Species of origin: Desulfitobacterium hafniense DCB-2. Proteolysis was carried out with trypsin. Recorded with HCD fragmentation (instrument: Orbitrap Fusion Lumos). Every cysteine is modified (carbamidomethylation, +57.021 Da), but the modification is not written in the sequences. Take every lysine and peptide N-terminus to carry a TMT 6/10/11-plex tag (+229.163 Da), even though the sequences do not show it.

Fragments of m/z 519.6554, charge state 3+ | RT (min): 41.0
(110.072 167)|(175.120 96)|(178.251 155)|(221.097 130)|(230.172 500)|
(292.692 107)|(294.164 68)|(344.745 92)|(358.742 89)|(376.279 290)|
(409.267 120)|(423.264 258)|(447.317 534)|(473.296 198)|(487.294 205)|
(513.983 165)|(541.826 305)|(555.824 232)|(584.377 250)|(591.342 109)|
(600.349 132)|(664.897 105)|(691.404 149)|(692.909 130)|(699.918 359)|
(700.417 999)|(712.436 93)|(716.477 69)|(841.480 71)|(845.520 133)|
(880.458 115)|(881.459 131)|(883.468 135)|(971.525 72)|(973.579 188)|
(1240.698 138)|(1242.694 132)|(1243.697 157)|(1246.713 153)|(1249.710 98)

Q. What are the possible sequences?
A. KQ(deam)EQHAK
Reliability: very high, 99%

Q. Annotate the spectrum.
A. imm. H (110.072), intact tag (230.172), y3^2+ (292.692), b2^2+ (358.742), y1 (376.279), b3^2+ (423.264), y2 (447.317), b4^2+ (487.294), parent-NH3^3+ (513.983), b5^2+ (555.824), y3 (584.377), b6^2+ (591.342), y4 (712.436), b2 (716.477), y5 (841.480), b3 (845.520), b4 (973.579)

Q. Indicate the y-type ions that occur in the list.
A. y1, y2, y3, y4 and y5.

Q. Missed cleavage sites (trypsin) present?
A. Missed cleavage count: 1; located after K1.